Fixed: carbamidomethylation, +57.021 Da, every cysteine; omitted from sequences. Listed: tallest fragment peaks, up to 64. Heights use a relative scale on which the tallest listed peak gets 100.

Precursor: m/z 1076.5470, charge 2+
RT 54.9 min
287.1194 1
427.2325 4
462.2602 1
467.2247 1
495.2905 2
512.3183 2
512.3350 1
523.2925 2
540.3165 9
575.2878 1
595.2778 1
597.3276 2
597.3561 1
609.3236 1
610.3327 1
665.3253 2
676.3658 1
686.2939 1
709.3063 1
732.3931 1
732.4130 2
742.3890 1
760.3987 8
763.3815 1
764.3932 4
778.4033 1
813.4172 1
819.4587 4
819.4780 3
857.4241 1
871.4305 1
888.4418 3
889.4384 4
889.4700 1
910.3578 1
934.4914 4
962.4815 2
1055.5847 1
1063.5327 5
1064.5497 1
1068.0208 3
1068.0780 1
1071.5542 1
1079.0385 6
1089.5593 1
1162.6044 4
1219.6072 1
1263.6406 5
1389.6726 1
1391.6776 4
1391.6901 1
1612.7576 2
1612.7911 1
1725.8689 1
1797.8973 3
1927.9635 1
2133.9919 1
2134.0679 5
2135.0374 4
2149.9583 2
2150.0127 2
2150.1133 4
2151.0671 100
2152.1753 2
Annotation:
mz,ion
462.26,y4
609.32,y5
819.46,y7
934.49,y8
1063.53,y9
1162.60,y10
1263.64,y11
1612.76,y14
1725.87,y15
427.23,b5
540.32,b6
597.33,b7
760.40,b8
889.44,b9
1089.56,b11
523.29,b6-NH3
742.39,b8-H2O
871.43,b9-H2O
1071.55,b11-H2O
512.32,a6
1068.02,precursor-NH3^2
Candidate: GGLQALGYETVEDPIFDTVK, probability 99%
Monoisotopic mass: 2151.0736 Da
Mass error: +2.7 ppm
Intensity explained: 27%
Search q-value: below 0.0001
Organism: Chryseobacterium nematophagum
Observed mass: 2151.079 Da
Order taken from the database: G1-A5, P14-I15, D17-K20

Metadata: Material from Chryseobacterium nematophagum was analysed. The sample: material: culture supernatant (secreted proteins); time: overnight culture; extract: TCA precipitation. Digest: trypsin. These spectra were measured on timsTOF HT.